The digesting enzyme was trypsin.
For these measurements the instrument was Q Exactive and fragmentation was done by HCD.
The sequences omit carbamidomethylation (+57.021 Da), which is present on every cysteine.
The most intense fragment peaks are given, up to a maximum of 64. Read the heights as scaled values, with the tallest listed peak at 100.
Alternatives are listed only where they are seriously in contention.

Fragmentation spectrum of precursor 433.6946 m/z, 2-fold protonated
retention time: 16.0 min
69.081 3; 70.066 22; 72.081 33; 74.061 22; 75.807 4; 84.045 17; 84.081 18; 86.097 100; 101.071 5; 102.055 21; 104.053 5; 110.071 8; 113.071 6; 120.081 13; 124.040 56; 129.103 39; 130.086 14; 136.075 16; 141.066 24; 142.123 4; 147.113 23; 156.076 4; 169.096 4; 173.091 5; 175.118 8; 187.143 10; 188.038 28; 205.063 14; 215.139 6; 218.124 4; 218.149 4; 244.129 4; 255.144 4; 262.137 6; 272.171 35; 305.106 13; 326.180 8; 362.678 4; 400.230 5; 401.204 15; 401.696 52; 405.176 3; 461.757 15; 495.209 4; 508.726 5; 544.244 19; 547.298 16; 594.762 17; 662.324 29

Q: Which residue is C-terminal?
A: R, that is, arginine.

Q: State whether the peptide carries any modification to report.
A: Yes. What should be reported: oxidation on M2.

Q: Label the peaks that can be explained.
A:
ion	m/z
immonium P	70.07
immonium Q-NH3	84.05
immonium Q	101.07
immonium M	104.05
immonium F	120.08
b2-CH4SO+	141.07
y1+	175.12
b2+	205.06
y2-NH3+	255.14
y2+	272.17
y3+	400.23
precursor-CH4SO++	401.70
y4+	547.30
y5+	662.32

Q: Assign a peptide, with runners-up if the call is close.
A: GM(+15.99)DFQPR
Confidence: 99%